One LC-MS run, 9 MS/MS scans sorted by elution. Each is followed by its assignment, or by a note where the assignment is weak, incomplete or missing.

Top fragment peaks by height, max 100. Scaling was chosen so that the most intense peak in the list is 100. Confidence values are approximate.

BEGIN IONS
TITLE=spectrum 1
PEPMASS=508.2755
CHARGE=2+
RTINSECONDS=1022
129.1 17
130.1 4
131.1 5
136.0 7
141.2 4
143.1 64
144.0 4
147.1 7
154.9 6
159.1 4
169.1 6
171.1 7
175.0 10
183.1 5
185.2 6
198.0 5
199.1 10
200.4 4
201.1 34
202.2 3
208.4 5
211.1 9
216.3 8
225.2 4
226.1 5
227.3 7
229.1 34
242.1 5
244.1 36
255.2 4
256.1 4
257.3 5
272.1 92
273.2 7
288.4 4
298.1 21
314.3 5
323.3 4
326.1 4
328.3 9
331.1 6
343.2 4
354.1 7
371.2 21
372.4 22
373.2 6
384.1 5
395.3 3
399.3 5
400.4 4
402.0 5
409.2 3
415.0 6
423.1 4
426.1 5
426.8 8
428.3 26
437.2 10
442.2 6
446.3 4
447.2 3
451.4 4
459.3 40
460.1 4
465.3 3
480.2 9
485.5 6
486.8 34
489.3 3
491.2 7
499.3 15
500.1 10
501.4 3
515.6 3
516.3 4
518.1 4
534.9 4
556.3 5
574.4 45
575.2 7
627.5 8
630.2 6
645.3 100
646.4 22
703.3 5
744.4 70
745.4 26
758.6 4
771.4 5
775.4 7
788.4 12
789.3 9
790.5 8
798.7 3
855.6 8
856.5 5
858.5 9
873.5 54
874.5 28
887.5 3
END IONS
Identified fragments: y1 = 147.1; y4 = 459.3; y5 = 574.4; y6 = 645.3; y7 = 744.4; y8 = 873.5; y8^2 = 437.2; b1 = 143.1; b2 = 272.1; b3 = 371.2; y1-H2O = 129.1; y5-H2O = 556.3; y8-H2O^2 = 428.3; a3 = 343.2; y2 or a2 = 244.1; y3 or y7^2 = 372.4; precursor-H2O^2 = 499.3; y4 isotope = 460.1; y5 isotope = 575.2; y6 isotope = 646.4; y7 isotope = 745.4; y8 isotope = 874.5
What it could be:
  (carb)-VEVADSKPK [0.85]
  anything else [0.15]
Protein's organism: Mus musculus
Residues the ladder does not order: S6-P8

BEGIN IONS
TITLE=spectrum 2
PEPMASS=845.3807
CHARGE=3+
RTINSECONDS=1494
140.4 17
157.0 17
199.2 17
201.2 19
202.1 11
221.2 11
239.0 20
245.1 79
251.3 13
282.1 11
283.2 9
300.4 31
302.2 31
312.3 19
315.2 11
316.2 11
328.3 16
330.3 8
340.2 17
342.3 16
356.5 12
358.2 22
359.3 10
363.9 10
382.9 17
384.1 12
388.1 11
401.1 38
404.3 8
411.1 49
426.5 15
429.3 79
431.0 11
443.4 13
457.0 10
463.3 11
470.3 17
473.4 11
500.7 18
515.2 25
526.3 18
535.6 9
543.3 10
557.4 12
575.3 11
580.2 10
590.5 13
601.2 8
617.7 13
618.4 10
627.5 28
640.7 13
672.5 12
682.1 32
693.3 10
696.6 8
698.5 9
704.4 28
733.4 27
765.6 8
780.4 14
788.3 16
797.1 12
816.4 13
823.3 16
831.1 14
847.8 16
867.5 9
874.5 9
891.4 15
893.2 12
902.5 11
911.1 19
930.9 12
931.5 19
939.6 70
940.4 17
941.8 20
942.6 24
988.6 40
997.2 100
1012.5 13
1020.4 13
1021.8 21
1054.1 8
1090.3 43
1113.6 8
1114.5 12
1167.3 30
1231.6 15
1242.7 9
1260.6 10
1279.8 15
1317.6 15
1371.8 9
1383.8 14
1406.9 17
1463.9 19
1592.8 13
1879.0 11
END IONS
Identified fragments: y3 = 404.3; y7 = 891.4; y9^2 = 575.3; y13 = 1592.8; y13^2 = 797.1; y15^2 = 911.1; y16^2 = 939.6; y17^2 = 997.2; b2 = 245.1; b3 = 358.2; b4 = 429.3; b13^2 = 693.3; y10-H2O = 1260.6; a3 = 330.3
What it could be:
  EDIAIN(deam)GEVEGKEEEEQETQEK [0.98]
Protein's organism: Mus musculus
Residues the ladder does not order: E1-D2, E8-V9, E10-E13, E16-T19, Q20-K22

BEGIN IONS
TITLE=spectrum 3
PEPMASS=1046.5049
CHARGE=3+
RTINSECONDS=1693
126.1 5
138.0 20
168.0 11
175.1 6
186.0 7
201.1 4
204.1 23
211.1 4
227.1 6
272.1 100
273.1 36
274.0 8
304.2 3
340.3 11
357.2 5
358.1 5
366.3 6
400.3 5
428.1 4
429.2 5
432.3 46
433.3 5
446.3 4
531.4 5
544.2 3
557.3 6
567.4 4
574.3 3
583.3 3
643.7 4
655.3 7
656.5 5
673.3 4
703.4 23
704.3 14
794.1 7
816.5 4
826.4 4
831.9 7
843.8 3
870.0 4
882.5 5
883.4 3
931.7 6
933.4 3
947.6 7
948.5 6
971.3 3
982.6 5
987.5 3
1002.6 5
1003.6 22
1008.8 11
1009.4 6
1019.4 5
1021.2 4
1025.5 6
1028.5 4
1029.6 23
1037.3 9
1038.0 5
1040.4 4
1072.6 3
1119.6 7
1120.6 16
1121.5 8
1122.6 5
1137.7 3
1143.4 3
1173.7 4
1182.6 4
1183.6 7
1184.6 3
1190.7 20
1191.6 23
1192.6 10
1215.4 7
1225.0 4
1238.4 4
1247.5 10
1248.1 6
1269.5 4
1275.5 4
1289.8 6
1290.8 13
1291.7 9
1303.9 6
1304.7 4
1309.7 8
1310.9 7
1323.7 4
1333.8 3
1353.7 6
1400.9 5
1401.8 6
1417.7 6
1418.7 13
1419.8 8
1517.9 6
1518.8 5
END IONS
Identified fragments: y2 = 204.1; y3^2 = 168.0; y4 = 432.3; y5 = 531.4; y11 = 1173.7; y29^3 = 1008.8; b2 = 211.1; b3 = 340.3; b5 = 567.4; b9 = 1003.6; b19^2 = 982.6; b23^2 = 1182.6; b24^2 = 1247.5; b27^2 = 1401.8; b10-H2O = 1072.6; y4 isotope = 433.3
What it could be:
  IPEINSSDM(ox)SAHVTSPSGHVTEAEIVPMGK via the M+1 peak [0.60]
  IP(ox)EINSSDMSAHVTSPSGHVTEAEIVPMGK via the M+1 peak [0.05]
  anything else [0.35]
The site of the modification is ambiguous.

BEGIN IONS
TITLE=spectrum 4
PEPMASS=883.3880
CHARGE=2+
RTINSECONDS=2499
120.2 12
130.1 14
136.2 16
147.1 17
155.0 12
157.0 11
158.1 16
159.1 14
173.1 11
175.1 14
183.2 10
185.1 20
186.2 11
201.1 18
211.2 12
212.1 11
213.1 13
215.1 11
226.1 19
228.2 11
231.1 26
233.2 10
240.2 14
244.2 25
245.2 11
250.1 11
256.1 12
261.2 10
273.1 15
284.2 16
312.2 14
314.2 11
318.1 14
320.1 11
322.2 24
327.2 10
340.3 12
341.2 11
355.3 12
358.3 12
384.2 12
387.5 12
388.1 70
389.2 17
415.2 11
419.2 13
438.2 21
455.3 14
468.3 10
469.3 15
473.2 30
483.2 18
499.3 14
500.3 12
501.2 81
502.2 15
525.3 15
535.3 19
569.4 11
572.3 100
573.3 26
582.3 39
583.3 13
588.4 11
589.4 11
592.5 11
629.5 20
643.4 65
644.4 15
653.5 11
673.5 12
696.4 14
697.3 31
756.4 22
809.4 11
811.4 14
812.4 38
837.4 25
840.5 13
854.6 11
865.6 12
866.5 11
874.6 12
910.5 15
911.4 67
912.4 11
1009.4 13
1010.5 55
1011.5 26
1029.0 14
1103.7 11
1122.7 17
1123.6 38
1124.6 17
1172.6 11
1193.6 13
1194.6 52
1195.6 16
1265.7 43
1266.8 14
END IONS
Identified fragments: y1 = 147.1; y2 = 250.1; y4 = 438.2; y5 = 525.3; y6 = 582.3; y7 = 696.4; y8 = 811.4; y9 = 910.5; y10 = 1009.4; y11 = 1122.7; y12 = 1193.6; y1-NH3 = 130.1; y2-NH3 = 233.2; b2-H2O = 256.1; precursor-H2O^2 = 874.6; y6 isotope = 583.3
What it could be:
  (carb)-DDDIAALVVDNGSGMCK [0.40]
  anything else [0.60]

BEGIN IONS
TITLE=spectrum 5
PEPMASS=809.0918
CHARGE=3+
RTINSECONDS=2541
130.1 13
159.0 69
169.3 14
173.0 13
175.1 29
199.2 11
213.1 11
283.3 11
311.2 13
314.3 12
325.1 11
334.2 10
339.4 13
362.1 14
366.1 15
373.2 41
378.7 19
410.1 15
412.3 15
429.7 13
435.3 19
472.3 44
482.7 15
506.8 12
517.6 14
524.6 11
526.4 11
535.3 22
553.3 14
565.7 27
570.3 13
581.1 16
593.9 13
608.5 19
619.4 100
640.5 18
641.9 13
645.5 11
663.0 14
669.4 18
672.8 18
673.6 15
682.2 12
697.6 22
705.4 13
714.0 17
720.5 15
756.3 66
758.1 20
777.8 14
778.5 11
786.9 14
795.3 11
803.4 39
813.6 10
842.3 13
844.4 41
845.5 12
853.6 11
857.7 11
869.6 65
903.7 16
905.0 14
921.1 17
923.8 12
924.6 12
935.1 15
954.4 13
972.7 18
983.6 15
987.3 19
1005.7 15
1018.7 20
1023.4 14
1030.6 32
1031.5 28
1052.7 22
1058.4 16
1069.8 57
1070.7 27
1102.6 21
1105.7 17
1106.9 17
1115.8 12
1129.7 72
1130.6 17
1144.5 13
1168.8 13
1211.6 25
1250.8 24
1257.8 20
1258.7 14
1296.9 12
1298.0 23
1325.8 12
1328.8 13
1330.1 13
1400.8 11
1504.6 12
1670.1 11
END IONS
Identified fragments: y1 = 175.1; y3 = 373.2; y4 = 472.3; y5 = 619.4; y6 = 756.3; y7 = 869.6; y7^2 = 435.3; y9 = 1069.8; y10 = 1168.8; y11 = 1296.9; y14^2 = 842.3; y16^2 = 935.1; y18^3 = 705.4; b7 = 844.4; b8 = 1030.6; b9 = 1129.7; b14 = 1670.1; precursor-H2O^3 = 803.4; immonium W = 159.0; b7 isotope = 845.5; y9 isotope = 1070.7; b9 isotope = 1130.6
What it could be:
  (carb)-LREDEGTWVQVSLLHFVPTR [0.35]
  anything else [0.65]

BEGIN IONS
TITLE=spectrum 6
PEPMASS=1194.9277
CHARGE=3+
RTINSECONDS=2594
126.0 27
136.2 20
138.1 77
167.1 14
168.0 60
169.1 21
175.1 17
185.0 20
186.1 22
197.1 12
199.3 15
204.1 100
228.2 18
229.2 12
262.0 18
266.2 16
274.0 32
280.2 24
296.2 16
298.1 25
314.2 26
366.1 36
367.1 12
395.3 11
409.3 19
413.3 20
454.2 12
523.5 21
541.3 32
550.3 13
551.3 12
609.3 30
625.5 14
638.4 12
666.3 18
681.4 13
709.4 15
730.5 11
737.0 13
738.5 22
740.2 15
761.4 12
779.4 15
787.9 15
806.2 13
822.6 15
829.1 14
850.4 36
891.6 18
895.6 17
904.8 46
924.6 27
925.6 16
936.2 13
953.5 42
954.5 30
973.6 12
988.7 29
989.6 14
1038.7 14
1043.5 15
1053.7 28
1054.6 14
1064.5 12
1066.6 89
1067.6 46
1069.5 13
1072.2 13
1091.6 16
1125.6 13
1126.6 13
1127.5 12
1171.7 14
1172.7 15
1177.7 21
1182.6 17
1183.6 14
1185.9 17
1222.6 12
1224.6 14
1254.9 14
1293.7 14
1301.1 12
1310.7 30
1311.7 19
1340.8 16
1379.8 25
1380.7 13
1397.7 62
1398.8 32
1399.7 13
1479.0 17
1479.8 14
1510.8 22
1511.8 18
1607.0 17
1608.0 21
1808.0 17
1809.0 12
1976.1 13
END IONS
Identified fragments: y1 = 175.1; y3 = 409.3; y5 = 609.3; y6 = 738.5; y7 = 924.6; y9 = 1182.6; y10 = 1310.7; y11 = 1397.7; y12 = 1510.8; y15 = 1808.0; y15^2 = 904.8; y17 = 1976.1; y17^2 = 988.7; b3 = 266.2; b7 = 666.3; b8 = 779.4; b9 = 850.4; b10 = 953.5; b11 = 1066.6; b14 = 1379.8; b15^2 = 740.2; b8-H2O = 761.4; a2 = 167.1; a7 = 638.4; a9 = 822.6; a11 = 1038.7; b10 isotope = 954.5; b11 isotope = 1067.6; y9 isotope = 1183.6; y10 isotope = 1311.7; b14 isotope = 1380.7; y11 isotope = 1398.8; y12 isotope = 1511.8; y15 isotope = 1809.0
What it could be:
  GHALGETLACLPSEVQPAPSLLSQEEWESLFSR via the M+1 peak [0.99]
Protein's organism: Mus musculus
Residues the ladder does not order: G1-A3, L4-T7, P12-E14, P17-A18, P19-L21, S29-L30, F31-S32

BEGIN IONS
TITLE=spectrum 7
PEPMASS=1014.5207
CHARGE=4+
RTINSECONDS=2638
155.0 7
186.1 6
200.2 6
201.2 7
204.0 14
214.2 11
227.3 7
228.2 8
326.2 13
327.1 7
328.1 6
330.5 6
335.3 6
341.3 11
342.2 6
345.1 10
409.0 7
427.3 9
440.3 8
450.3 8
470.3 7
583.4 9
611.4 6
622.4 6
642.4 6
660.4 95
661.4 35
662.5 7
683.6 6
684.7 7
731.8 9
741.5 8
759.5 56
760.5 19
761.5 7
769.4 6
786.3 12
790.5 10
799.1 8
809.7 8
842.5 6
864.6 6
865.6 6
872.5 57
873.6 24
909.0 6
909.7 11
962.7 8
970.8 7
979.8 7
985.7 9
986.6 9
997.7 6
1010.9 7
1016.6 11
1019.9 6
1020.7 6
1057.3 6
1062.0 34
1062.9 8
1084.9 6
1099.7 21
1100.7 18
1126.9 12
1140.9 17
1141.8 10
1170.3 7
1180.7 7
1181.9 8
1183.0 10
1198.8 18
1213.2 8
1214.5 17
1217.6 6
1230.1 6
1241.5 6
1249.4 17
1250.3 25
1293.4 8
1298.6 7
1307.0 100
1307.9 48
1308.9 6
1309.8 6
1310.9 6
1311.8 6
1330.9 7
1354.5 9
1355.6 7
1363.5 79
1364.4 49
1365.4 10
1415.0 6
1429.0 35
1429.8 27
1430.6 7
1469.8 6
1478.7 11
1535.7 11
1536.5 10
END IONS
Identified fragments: y3 = 335.3; y4 = 450.3; y6 = 660.4; y7 = 759.5; y8 = 872.5; y9 = 985.7; y10 = 1099.7; y11 = 1198.8; b7 = 786.3; b14^2 = 799.1; b20^2 = 1140.9; b21^2 = 1214.5; b22^2 = 1249.4; b23^2 = 1307.0; b24^2 = 1363.5; b25^2 = 1429.0; b27^2 = 1535.7; b28^3 = 1062.0; y6-H2O = 642.4; y7-H2O = 741.5; y12-H2O = 1311.8; b7-NH3 = 769.4; y6 isotope = 661.4; y7 isotope = 760.5; y8 isotope = 873.6; y10 isotope = 1100.7
What it could be:
  STQQELVQHEESTVFSQAIHFANLMVNLLVPLDTSK via the M+1 peak [0.50]
  STQQELVQHEESTVFSQAIHFAN(deam)LMVNLLVPLDTSK [0.30]
  STQQELVQHEESTVFSQ(deam)AIHFANLMVNLLVPLDTSK [0.15]
Either deamidation, or the instrument picked a heavier isotope.
Protein's organism: Mus musculus

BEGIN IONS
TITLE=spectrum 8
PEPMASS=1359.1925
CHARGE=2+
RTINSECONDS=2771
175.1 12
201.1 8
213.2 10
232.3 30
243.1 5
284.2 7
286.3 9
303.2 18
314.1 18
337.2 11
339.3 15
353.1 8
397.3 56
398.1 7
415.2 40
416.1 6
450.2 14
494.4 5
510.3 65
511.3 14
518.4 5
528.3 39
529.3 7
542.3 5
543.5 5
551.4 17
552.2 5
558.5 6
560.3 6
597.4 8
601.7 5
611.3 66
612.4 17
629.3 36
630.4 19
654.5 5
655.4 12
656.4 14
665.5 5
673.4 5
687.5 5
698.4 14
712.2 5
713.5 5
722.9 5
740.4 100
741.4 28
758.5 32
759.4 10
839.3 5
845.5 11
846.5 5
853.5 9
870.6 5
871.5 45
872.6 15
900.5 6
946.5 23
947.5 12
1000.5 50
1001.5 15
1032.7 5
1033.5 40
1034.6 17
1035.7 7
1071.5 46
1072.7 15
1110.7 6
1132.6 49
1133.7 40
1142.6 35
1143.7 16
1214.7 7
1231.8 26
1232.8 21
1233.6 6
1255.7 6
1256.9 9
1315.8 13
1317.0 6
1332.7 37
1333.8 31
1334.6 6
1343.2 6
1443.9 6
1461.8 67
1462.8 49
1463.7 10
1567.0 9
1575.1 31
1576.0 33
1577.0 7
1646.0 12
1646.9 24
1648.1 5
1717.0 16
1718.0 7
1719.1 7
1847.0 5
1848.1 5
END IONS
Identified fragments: y1 = 175.1; y2 = 232.3; y3 = 303.2; y4 = 450.2; y5 = 551.4; y6 = 698.4; y7 = 845.5; y8 = 946.5; y9 = 1033.5; y10 = 1132.6; y11 = 1231.8; y12 = 1332.7; y13 = 1461.8; y14 = 1575.1; y15 = 1646.0; y16 = 1717.0; b5 = 529.3; b6 = 630.4; b7 = 759.4; b9 = 1001.5; y3-NH3 = 286.3; y11-NH3 = 1214.7; y12-NH3 = 1315.8; y13-H2O = 1443.9; y7 isotope = 846.5; y8 isotope = 947.5; y9 isotope = 1034.6; y10 isotope = 1133.7; y11 isotope = 1232.8; y12 isotope = 1333.8; y13 isotope = 1462.8; y14 isotope = 1576.0; y16 isotope = 1718.0
What it could be:
  (carb)-AAETLTELEAAIETVVSTFFTFAGR [0.35]
  anything else [0.65]

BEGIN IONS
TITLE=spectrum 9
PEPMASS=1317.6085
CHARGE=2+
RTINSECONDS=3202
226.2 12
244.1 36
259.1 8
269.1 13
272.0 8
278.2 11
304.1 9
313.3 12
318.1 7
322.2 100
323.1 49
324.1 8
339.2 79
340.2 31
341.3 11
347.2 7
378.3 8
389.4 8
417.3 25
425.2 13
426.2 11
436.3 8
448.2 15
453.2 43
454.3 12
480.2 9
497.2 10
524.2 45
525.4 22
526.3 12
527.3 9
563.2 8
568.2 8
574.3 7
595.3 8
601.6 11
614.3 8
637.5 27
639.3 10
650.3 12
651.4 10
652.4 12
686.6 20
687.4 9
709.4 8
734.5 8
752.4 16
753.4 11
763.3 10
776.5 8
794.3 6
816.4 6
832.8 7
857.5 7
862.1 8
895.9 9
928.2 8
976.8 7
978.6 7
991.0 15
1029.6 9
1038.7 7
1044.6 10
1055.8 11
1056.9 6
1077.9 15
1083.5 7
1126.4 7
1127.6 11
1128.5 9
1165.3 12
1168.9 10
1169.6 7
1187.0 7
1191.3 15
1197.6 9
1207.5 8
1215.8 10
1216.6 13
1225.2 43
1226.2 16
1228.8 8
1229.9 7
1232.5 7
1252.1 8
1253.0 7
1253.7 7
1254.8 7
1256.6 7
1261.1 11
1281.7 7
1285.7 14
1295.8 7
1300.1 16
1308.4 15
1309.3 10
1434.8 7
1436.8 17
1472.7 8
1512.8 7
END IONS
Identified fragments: y2 = 244.1; y3 = 347.2; y4 = 448.2; y5 = 563.2; y6 = 650.3; y7 = 763.3; b3 = 322.2; b4 = 453.2; b5 = 524.2; b6 = 637.5; b7 = 752.4; b11 = 1128.5; b13 = 1256.6; y2-H2O = 226.2; y13-H2O^2 = 709.4; b3-H2O = 304.1; b7-H2O = 734.5; a4 = 425.2; precursor-H2O^2 = 1308.4; b4 isotope = 454.3
What it could be:
  AIHMALDCCGIAGPLEQ(deam)FISDTCPK [0.55]
  AIHMALDCCGIAGPLEQFISDTCPK via the M+1 peak [0.40]
Either deamidation, or the instrument picked a heavier isotope.
Protein's organism: Mus musculus

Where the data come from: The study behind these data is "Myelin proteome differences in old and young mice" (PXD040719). Sample organism: Mus musculus. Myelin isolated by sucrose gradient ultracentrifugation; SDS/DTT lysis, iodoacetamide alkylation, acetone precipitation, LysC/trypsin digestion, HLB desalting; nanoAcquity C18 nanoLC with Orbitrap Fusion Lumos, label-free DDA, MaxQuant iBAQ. Digestion of the proteins employed trypsin. Setup: Orbitrap Fusion Lumos, HCD. Fragments were measured at unit resolution, so match them within 0.5 m/z.